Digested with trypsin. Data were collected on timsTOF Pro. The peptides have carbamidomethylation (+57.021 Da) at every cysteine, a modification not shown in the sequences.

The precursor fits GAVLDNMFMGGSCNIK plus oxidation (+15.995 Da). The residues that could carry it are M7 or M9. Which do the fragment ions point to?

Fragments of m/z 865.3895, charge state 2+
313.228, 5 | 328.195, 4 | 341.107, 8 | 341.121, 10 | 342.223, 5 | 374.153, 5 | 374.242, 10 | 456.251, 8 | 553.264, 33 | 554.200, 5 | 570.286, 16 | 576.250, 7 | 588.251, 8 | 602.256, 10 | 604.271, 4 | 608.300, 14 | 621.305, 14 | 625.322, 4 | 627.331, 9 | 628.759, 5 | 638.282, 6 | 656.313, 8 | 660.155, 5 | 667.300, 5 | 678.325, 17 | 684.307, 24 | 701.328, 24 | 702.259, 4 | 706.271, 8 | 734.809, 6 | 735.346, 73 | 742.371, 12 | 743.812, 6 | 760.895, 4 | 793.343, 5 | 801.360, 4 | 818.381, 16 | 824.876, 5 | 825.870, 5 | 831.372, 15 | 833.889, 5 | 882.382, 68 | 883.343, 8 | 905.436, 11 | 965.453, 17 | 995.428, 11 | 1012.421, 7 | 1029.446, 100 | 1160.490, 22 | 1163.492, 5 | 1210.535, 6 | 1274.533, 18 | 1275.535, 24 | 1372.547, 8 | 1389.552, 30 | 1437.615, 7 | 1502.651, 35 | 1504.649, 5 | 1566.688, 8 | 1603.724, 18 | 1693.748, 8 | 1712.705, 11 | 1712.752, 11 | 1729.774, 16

A modification at M9 accounts for b7 at 701.328, y8 at 882.382 and y9 at 1029.446, whereas one at M7 does not. Modified at M9: GAVLDNMFM(+15.99)GGSCNIK.

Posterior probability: 0.99
Fragment annotation: y9 (1029.446); y7 (735.346); y8 (882.382); y13 (1502.651); b6-NH3 (553.264); y12 (1389.552); b7 (701.328); y11 isotope (1275.535); b7-NH3 (684.307); y10 (1160.490); y11 (1274.533); y6 (678.325); y9-CH4SO (965.453); b6 (570.286); p (1729.774); y8-CH4SO (818.381); b8-NH3 (831.372); y5 (621.305); b9 (995.428); y3 (374.242); y12-NH3 (1372.547); b5 (456.251); y9-NH3 (1012.421); y11-CH4SO (1210.535); y11-H2O 2+ (628.759); y14 2+ (801.360); y5-NH3 (604.271)